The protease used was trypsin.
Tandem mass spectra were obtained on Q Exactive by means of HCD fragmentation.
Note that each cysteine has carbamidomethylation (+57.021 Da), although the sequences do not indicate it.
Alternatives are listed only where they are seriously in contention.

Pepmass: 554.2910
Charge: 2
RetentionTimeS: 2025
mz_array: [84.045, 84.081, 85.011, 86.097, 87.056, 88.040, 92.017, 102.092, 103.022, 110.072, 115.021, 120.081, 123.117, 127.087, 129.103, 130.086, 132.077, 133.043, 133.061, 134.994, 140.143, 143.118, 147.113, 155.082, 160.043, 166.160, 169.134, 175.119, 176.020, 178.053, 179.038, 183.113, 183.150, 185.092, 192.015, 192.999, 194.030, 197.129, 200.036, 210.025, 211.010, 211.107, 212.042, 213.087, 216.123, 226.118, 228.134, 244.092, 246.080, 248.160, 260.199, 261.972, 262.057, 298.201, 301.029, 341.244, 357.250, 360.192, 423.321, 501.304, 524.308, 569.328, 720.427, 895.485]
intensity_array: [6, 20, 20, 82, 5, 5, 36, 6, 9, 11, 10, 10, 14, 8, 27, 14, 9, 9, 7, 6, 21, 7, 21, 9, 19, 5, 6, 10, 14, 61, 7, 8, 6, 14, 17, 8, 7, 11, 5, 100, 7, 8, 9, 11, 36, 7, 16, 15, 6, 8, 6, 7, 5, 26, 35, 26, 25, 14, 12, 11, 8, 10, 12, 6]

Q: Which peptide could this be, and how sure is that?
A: DPGPTAPDPLK
Confidence: 90%

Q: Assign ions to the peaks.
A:
147.113 y1
260.199 y2
357.250 y3
569.328 y5
895.485 y9
213.087 b2
129.103 y1-H2O
130.086 y1-NH3
88.040 a1
185.092 a2
84.081 immonium K-NH3
86.097 immonium L/I